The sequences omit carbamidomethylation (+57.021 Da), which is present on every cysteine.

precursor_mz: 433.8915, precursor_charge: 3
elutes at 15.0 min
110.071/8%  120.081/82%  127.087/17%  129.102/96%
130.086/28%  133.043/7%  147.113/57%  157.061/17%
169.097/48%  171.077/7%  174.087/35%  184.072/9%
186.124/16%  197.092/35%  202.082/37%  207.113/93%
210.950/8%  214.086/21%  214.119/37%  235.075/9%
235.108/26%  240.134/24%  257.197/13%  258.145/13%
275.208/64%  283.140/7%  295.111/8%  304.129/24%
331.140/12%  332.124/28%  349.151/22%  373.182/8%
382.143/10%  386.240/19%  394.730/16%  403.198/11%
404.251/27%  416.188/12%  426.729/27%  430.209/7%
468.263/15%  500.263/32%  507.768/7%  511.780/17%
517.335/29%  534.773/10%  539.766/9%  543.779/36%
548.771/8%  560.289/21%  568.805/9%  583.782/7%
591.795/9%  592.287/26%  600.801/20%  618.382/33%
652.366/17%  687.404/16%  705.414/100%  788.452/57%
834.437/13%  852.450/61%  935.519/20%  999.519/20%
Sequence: VNSFM(ox)STLEKK (prob. 0.99)
Modifications: oxidation on M5; Theoretical neutral mass: 1298.6540 Da; Precursor error: -1.1 ppm; Explained intensity: 82%; Cleavages seen: 10 of 10; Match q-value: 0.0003; Taxon: Mus musculus; Neutral mass: 1298.653 Da
Marked peaks: 147.113 [y1+], 275.208 [y2+], 404.251 [y3+], 517.335 [y4+], 618.382 [y5+], 705.414 [y6+], 852.450 [y7+], 426.729 [y7++], 999.519 [y8+], 500.263 [y8++], 543.779 [y9++], 600.801 [y10++], 214.119 [b2+], 129.102 [y1-H2O+], 130.086 [y1-NH3+], 257.197 [y2-H2O+], 386.240 [y3-H2O+], 687.404 [y6-H2O+], 788.452 [y7-CH4SO+], 834.437 [y7-H2O+], 394.730 [y7-CH4SO++], 935.519 [y8-CH4SO+], 468.263 [y8-CH4SO++], 511.780 [y9-CH4SO++], 534.773 [y9-H2O++], 568.805 [y10-CH4SO++], 591.795 [y10-H2O++], 592.287 [y10-NH3++], 197.092 [b2-NH3+], 283.140 [b3-H2O+], 430.209 [b4-H2O+], 186.124 [a2+], 174.087 [int NS-CO], 184.072 [int NS-H2O], 202.082 [int NS], 207.113 [int SF-CO], 235.075 [int M(ox)S], 235.108 [int SF], 240.134 [int EK-H2O], 258.145 [int EK], 295.111 [int FM(ox)], 331.140 [int NSF-H2O], 349.151 [int NSF], 382.143 [int SFM(ox)], 120.081 [imm. F]

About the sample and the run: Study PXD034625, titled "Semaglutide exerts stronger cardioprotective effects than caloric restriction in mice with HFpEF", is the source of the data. The analysed material came from Mus musculus. The sample: material: blood plasma. Proteolysis: trypsin. Fragmentation was carried out by HCD.